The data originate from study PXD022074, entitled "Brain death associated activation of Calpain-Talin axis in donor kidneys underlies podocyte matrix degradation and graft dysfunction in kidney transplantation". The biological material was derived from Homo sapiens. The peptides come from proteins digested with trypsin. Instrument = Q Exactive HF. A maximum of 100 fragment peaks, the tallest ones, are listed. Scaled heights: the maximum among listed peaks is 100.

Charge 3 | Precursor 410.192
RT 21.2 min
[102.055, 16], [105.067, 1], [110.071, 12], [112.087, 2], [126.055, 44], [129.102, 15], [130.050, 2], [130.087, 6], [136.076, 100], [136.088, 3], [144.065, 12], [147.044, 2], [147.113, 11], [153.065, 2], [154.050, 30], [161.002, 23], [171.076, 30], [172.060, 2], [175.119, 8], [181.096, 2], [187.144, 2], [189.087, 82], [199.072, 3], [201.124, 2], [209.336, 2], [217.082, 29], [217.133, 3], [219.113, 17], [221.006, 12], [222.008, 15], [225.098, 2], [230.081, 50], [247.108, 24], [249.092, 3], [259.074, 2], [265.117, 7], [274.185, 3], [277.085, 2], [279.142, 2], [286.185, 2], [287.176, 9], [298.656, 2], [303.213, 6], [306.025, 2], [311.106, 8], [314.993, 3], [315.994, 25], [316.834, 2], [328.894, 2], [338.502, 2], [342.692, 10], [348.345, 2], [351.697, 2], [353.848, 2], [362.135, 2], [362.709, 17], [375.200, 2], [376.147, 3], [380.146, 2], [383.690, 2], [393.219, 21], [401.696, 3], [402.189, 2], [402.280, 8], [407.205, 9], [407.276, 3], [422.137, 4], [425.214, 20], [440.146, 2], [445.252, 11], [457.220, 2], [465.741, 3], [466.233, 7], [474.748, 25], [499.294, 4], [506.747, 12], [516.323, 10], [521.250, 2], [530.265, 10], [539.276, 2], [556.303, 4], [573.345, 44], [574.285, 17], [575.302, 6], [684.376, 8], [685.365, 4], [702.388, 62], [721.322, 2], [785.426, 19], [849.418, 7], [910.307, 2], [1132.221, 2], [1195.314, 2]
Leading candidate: SEYM[Oxidation]EGNVRK, 0.99
PTMs: oxidation on M4
Share of listed intensity explained: 55%
Cleavages seen: 8 of 9
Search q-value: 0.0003
From protein: Aminopeptidase N (ANPEP, P15144)
Taxon: Homo sapiens
Order not fixed by the main ion series: S1-E2
Explained peaks: 102.055 is imm(E); 112.087 is imm(R-NH3); 129.102 is y1-H2O; 130.087 is y1-NH3; 136.076 is imm(Y); 147.113 is y1; 189.087 is a2; 199.072 is b2-H2O; 217.082 is b2; 249.092 is M[Oxidation]E-CO internal; 259.074 is M[Oxidation]E-H2O internal; 277.085 is M[Oxidation]E internal; 286.185 is y2-NH3; 287.176 is y5 2+; 303.213 is y2; 311.106 is YM[Oxidation] internal; 342.692 is y6-H2O 2+; 351.697 is y6 2+; 362.135 is b3-H2O; 380.146 is b3; 393.219 is y7-CH4SO 2+; 402.280 is y3; 422.137 is EYM[Oxidation]-H2O internal; 425.214 is y7 2+; 440.146 is EYM[Oxidation] internal; 474.748 is y8-CH4SO 2+; 499.294 is y4-NH3; 506.747 is y8 2+; 516.323 is y4; 573.345 is y5; 684.376 is y6-H2O; 685.365 is y6-NH3; 702.388 is y6; 785.426 is y7-CH4SO; 849.418 is y7